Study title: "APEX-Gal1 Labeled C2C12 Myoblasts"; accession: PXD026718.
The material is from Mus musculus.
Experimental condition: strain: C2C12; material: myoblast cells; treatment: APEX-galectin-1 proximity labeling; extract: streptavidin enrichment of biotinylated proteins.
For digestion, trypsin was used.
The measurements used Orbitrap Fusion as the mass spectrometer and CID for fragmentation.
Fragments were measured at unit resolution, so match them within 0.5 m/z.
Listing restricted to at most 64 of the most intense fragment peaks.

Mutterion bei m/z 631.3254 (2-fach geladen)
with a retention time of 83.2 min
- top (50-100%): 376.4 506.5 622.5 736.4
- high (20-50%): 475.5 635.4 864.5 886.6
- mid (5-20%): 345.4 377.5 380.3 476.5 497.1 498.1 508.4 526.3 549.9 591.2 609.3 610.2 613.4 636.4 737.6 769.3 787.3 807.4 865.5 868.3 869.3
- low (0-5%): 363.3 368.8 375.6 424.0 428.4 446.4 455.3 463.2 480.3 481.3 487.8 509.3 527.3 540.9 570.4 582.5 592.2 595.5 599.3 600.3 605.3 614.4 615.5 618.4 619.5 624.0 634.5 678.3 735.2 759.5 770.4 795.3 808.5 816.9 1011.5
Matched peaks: y1 = 376.4, y2 = 475.5, y3 = 635.4, y4 = 736.4, y5 = 807.4, y6 = 864.5, y7 = 1011.5, y7++ = 506.5, y8++ = 549.9, b4 = 455.3, b5 = 526.3, b7 = 787.3, b8 = 886.6, y3-NH3 = 618.4, b3-H2O = 380.3, b5-H2O = 508.4, b6-H2O = 609.3, b7-H2O = 769.3, b8-H2O = 868.3, prec-H2O++ = 622.5, y1 iso1 = 377.5, y2 iso1 = 476.5, b5-H2O iso1 = 509.3, b5 iso1 = 527.3, b6-H2O iso1 = 610.2, y3 iso1 = 636.4, y4 iso1 = 737.6, b7-H2O iso1 = 770.4, y5 iso1 = 808.5, y6 iso1 = 865.5, b8-H2O iso1 = 869.3
Putative peptide: YSFGATC[Carbamidomethyl]VK[TMT6plex], probability 0.99
PTMs: carbamidomethylation on C7 and a TMT 6/10/11-plex tag on K9
Mass error: -1.0 ppm
From protein: Epidermal growth factor receptor (Egfr, Q01279)
Protein positions: 285-293
Observed mass: 1260.636 Da